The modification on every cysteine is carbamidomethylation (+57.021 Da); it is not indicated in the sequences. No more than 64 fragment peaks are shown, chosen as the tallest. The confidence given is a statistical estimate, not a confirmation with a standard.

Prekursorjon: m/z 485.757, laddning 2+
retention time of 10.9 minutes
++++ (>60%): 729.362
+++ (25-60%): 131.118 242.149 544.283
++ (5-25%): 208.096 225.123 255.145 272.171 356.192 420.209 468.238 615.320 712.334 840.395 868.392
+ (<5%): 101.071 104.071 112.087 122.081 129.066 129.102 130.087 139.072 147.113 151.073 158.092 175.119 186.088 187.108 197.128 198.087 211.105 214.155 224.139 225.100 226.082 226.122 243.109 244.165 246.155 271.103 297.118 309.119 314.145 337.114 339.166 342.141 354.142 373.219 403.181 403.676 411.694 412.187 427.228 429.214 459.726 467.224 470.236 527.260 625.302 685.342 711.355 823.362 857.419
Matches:
#1 LQNAGNTPR (99%)
Modifications: none
Formula: C39H67N15O14
Monoisotopic mass: 969.4992 Da
Neutral mass: 969.499 Da
Order not fixed by the main ion series: G5-N6
Labelled peaks: [(101.07, "Imm-Q"), (112.09, "Imm-R-NH3"), (129.07, "int AG"), (158.09, "y1-NH3+"), (175.12, "y1+"), (186.09, "int NA"), (214.16, "a2+"), (224.14, "b2-H2O+"), (225.12, "b2-NH3+"), (242.15, "b2+"), (243.11, "int QN"), (255.15, "y2-NH3+"), (272.17, "y2+"), (314.15, "int QNA"), (339.17, "b3-NH3+"), (356.19, "b3+"), (373.22, "y3+"), (420.21, "y8-H2O++"), (427.23, "b4+"), (429.21, "y8++"), (467.22, "b5-NH3+"), (470.24, "y4-NH3+"), (527.26, "y5-NH3+"), (544.28, "y5+"), (615.32, "y6+"), (711.36, "y7-H2O+"), (712.33, "y7-NH3+"), (729.36, "y7+"), (840.40, "y8-NH3+"), (857.42, "y8+")]

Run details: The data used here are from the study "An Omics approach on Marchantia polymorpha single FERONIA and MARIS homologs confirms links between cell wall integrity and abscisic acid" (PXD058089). This sample is of Marchantia polymorpha origin. Protein cleavage by trypsin. Tandem mass spectra were obtained on Q Exactive Plus by means of HCD fragmentation.